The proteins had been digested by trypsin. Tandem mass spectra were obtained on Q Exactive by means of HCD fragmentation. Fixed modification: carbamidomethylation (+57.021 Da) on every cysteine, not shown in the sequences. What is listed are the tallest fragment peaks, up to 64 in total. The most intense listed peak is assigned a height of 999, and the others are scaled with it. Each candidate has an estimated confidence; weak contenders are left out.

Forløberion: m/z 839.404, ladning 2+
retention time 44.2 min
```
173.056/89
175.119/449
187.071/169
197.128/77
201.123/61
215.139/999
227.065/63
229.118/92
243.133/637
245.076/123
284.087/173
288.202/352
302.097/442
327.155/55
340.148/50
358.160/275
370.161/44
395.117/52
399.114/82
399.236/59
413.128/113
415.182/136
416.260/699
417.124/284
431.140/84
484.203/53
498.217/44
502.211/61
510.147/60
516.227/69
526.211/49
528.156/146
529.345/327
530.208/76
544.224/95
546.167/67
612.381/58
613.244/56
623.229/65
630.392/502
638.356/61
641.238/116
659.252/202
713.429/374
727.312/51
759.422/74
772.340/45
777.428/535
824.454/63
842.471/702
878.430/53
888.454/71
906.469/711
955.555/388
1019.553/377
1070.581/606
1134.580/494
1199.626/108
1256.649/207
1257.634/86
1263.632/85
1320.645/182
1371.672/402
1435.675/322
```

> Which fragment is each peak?
175.12 [y1], 288.20 [y2], 416.26 [y3], 529.35 [y4], 630.39 [y5], 777.43 [y6], 906.47 [y7], 1019.55 [y8], 1134.58 [y9], 1263.63 [y10], 1320.65 [y11], 1435.68 [y12], 243.13 [b2], 358.16 [b3], 415.18 [b4], 544.22 [b5], 659.25 [b6], 772.34 [b7], 399.24 [y3-NH3], 612.38 [y5-H2O], 713.43 [y6-CH4SO], 759.42 [y6-H2O], 842.47 [y7-CH4SO], 888.45 [y7-H2O], 955.56 [y8-CH4SO], 1070.58 [y9-CH4SO], 1199.63 [y10-CH4SO], 1256.65 [y11-CH4SO], 1371.67 [y12-CH4SO], 340.15 [b3-H2O], 526.21 [b5-H2O], 641.24 [b6-H2O], 215.14 [a2], 516.23 [a5], 173.06 [internal N(+0.98)G], 187.07 [internal GE], 201.12 [internal DL-CO], 227.07 [internal EN(+0.98)-H2O], 229.12 [internal DL], 245.08 [internal EN(+0.98)], 284.09 [internal EN(+0.98)G-H2O], 302.10 [internal EN(+0.98)G], 417.12 [internal N(+0.98)GED], 431.14 [internal EN(+0.98)GE]

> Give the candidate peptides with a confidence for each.
LEN(+0.98)GEDLEM(+15.99)TIQLR, very high, 99%

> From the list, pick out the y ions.
y1, y2, y3, y4, y5, y6, y7, y8, y9, y10, y11 and y12.

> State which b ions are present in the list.
b2, b3, b4, b5, b6 and b7.